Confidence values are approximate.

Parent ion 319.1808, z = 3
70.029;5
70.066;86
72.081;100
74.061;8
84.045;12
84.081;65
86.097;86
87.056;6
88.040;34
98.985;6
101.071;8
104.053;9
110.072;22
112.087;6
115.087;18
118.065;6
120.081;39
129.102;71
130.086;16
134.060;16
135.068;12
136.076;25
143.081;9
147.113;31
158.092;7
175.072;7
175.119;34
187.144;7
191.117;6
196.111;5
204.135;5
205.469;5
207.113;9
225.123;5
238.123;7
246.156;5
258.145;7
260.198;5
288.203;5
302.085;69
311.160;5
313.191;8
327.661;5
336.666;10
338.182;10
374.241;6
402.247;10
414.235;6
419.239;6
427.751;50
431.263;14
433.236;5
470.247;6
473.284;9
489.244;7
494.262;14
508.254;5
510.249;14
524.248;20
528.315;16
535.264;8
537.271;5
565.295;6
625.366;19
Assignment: DSKPPGNLK (confidence 99%)
Molecular formula: C41H70N12O14
Calculated monoisotopic mass: 954.5134 Da
Intensity explained: 42%
Protein match: DNA-dependent protein kinase catalytic subunit (PRKDC, P78527)
Protein's organism: Homo sapiens
Measured neutral mass: 954.521 Da
Residues whose order the peaks leave open: D1-K3
Peak labels:
  147.113 y1
  74.061 y1++
  260.198 y2
  374.241 y3
  431.263 y4
  528.315 y5
  625.366 y6
  313.191 y6++
  129.102 y1-H2O
  130.086 y1-NH3
  414.235 y4-NH3
  88.040 a1
  175.072 a2
  70.066 P immonium
  84.081 K-NH3 immonium
  86.097 L/I immonium
  87.056 N immonium

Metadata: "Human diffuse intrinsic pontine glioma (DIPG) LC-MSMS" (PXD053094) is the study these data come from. Sampled organism(s): Homo sapiens. The sample: material: anti-Flag immunoprecipitate from whole-cell lysate; extract: Flag affinity pull-down, SDS-PAGE gel bands. Proteins were digested with trypsin. MS/MS on Q Exactive HF, fragmentation by HCD.